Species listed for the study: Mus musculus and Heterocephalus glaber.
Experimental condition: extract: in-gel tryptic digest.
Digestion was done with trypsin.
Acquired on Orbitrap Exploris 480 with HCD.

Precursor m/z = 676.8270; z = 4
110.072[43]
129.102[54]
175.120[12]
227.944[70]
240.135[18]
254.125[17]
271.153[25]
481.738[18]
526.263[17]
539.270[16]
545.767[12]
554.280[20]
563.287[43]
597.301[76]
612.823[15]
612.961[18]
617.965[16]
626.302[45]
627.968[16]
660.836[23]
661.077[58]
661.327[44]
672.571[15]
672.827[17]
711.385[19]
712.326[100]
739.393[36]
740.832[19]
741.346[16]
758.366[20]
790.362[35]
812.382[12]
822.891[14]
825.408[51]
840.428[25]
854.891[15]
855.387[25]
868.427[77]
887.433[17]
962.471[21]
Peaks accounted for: {"175.12": "y1", "526.26": "y4", "597.30": "y5", "712.33": "y6", "825.41": "y7", "962.47": "y8", "481.74": "y8++", "545.77": "y10++", "740.83": "y13++", "790.36": "y14++", "854.89": "y15++", "612.96": "y16+++", "271.15": "b2", "539.27": "b5", "626.30": "b6", "739.39": "b7", "868.43": "b8", "563.29": "b10++", "612.82": "b11++", "758.37": "y14-CH4SO++", "822.89": "y15-CH4SO++", "254.13": "b2-NH3", "554.28": "b10-H2O++", "840.43": "a8", "672.57": "precursor-NH3++++", "110.07": "Imm-H", "672.83": "precursor-NH3++++ iso1", "855.39": "y15++ iso1"}
Rank 1: NRPGNSLEKEVENM(+15.99)GAHLN(+0.98)AYSTR
Certainty: high
Elemental formula: C111H178N36O41S | Precursor error: +4.4 ppm | Explained intensity: 70%